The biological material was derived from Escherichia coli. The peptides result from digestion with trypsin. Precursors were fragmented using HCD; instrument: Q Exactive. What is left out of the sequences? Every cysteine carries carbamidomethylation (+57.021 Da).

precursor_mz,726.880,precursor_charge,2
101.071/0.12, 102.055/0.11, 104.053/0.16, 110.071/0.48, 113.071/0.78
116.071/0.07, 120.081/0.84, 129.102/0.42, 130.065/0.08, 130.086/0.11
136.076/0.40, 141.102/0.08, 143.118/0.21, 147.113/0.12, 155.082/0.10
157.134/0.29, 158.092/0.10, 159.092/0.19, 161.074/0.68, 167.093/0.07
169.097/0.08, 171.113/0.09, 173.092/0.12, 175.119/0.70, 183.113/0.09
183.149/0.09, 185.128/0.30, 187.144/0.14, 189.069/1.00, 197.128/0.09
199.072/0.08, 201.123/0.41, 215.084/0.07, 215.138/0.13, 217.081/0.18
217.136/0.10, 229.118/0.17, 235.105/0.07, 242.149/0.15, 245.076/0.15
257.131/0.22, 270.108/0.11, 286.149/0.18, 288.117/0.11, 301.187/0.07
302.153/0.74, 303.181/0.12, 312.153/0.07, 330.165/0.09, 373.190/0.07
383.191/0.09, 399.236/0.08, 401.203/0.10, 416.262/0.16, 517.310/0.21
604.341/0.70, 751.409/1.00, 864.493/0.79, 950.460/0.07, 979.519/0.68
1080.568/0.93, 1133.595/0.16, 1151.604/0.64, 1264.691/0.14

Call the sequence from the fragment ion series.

The precursor's neutral mass is 1451.745 Da, given m/z 726.880 and charge 2+.

y ladder, starting at 19.018 for water plus a proton, read from the C-terminus:
y1 175.119: +156.101 = R
y2 303.181: +128.062 = Q
y3 416.262: +113.081 = L/I
y4 517.310: +101.048 = T
y5 604.341: +87.031 = S
y6 751.409: +147.068 = F
y7 864.493: +113.084 = L/I
y8 979.519: +115.026 = D
y9 1080.568: +101.049 = T
y10 1151.604: +71.036 = A
y11 1264.691: +113.087 = L/I
MH+ exceeds the last y ion by 188.06, corresponding to a gap that fits G + M, or S + T (order open)

b-ion ladder, read starting at the N-terminus, from a single proton (1.007):
b2 189.069: +188.062 = a gap that fits G + M, or S + T (order open)
b3 302.153: +113.084 = L/I
b4 373.190: +71.037 = A

Sequence with mass gaps: (188.062 Da)LATDLFSTLQR. Each L may be isoleucine.

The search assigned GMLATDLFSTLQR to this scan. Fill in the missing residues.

188.062: GM, 188.062 by calculation
Calculated mass 1451.744 Da; observed 1451.745 Da.

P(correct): 0.99
Peak annotations: 101.071 = immonium Q; 104.053 = immonium M; 120.081 = immonium F; 155.082 = int AT-18; 157.134 = int LA-28; 158.092 = y1-17; 161.074 = a2; 173.092 = int AT; 175.119 = y1; 185.128 = int LA; 187.144 = int TL-28; 189.069 = b2; 197.128 = int TL-18; 199.072 = int TD-18; 201.123 = int DL-28; 215.138 = int TL; 217.081 = int TD; 229.118 = int DL; 235.105 = int FS; 242.149 = int LQ; 270.108 = int ATD-18; 286.149 = y2-17; 288.117 = int ATD; 302.153 = b3; 303.181 = y2; 312.153 = int TDL-18; 330.165 = int TDL; 373.190 = b4; 399.236 = y3-17; 401.203 = int LATD; 416.262 = y3; 517.310 = y4; 604.341 = y5; 751.409 = y6; 864.493 = y7; 979.519 = y8; 1080.568 = y9; 1133.595 = y10-18; 1151.604 = y10; 1264.691 = y11